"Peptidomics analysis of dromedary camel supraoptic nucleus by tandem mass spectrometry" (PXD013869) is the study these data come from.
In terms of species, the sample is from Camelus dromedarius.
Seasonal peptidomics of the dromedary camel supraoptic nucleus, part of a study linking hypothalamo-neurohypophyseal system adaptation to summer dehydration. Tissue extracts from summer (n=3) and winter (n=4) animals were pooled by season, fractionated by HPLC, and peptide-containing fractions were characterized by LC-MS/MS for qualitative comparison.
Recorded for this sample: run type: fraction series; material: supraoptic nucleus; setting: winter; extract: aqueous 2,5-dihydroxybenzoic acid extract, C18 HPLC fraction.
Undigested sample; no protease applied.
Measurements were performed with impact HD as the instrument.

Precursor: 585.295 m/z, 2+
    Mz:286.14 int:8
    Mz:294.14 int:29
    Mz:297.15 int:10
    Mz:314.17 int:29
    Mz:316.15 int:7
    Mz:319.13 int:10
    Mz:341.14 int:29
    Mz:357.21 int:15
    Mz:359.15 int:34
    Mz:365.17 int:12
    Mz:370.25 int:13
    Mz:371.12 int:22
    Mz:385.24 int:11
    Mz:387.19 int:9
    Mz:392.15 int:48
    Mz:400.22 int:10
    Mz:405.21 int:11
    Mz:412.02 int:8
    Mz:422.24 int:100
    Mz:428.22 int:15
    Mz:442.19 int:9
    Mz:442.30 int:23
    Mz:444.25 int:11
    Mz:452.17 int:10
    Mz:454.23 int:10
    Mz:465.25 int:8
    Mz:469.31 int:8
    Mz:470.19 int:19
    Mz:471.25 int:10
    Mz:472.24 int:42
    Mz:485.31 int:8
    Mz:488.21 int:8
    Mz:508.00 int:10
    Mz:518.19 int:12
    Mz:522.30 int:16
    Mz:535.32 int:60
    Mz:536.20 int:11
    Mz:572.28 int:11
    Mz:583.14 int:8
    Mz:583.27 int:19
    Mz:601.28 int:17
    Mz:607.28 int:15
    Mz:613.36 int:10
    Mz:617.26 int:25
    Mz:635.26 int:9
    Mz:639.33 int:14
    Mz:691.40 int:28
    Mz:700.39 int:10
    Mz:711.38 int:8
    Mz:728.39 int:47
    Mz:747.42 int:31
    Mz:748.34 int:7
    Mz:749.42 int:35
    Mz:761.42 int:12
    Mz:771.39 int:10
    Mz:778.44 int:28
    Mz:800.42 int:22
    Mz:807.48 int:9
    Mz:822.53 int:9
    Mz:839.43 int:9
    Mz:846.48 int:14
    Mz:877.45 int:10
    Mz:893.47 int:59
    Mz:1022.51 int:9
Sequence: FEDGSVLKQF (very strong, 99%)
Modifications: none; Share of listed intensity explained: 41%; Bonds covered: 7 of 9; Source protein: Ubiquitin carboxyl-terminal hydrolase (Cadr_000002128, A0A5N4EGQ9); Protein positions: 108-117; Taxon: Camelus dromedarius; Order taken from the database: G4-S5, Q9-F10
Identified fragments:
    Mz:286.14 int:8 annotation:?
    Mz:294.14 int:29 annotation:y(2)
    Mz:297.15 int:10 annotation:?
    Mz:314.17 int:29 annotation:?
    Mz:316.15 int:7 annotation:?
    Mz:319.13 int:10 annotation:?
    Mz:341.14 int:29 annotation:?
    Mz:357.21 int:15 annotation:internal GSVL
    Mz:359.15 int:34 annotation:internal DGSV
    Mz:365.17 int:12 annotation:?
    Mz:370.25 int:13 annotation:internal LKQ
    Mz:371.12 int:22 annotation:?
    Mz:385.24 int:11 annotation:?
    Mz:387.19 int:9 annotation:?
    Mz:392.15 int:48 annotation:b(3)
    Mz:400.22 int:10 annotation:?
    Mz:405.21 int:11 annotation:y(3)-NH3
    Mz:412.02 int:8 annotation:?
    Mz:422.24 int:100 annotation:y(3)
    Mz:428.22 int:15 annotation:?
    Mz:442.19 int:9 annotation:?
    Mz:442.30 int:23 annotation:?
    Mz:444.25 int:11 annotation:?
    Mz:452.17 int:10 annotation:?
    Mz:454.23 int:10 annotation:?
    Mz:465.25 int:8 annotation:?
    Mz:469.31 int:8 annotation:internal VLKQ
    Mz:470.19 int:19 annotation:?
    Mz:471.25 int:10 annotation:?
    Mz:472.24 int:42 annotation:?
    Mz:485.31 int:8 annotation:?
    Mz:488.21 int:8 annotation:?
    Mz:508.00 int:10 annotation:?
    Mz:518.19 int:12 annotation:b(5)-H2O
    Mz:522.30 int:16 annotation:?
    Mz:535.32 int:60 annotation:y(4)
    Mz:536.20 int:11 annotation:b(5)
    Mz:572.28 int:11 annotation:?
    Mz:583.14 int:8 annotation:?
    Mz:583.27 int:19 annotation:?
    Mz:601.28 int:17 annotation:?
    Mz:607.28 int:15 annotation:?
    Mz:613.36 int:10 annotation:?
    Mz:617.26 int:25 annotation:b(6)-H2O
    Mz:635.26 int:9 annotation:b(6)
    Mz:639.33 int:14 annotation:?
    Mz:691.40 int:28 annotation:?
    Mz:700.39 int:10 annotation:?
    Mz:711.38 int:8 annotation:?
    Mz:728.39 int:47 annotation:?
    Mz:747.42 int:31 annotation:?
    Mz:748.34 int:7 annotation:b(7)
    Mz:749.42 int:35 annotation:?
    Mz:761.42 int:12 annotation:y(7)-NH3
    Mz:771.39 int:10 annotation:?
    Mz:778.44 int:28 annotation:y(7)
    Mz:800.42 int:22 annotation:?
    Mz:807.48 int:9 annotation:?
    Mz:822.53 int:9 annotation:?
    Mz:839.43 int:9 annotation:?
    Mz:846.48 int:14 annotation:?
    Mz:877.45 int:10 annotation:?
    Mz:893.47 int:59 annotation:y(8)
    Mz:1022.51 int:9 annotation:y(9)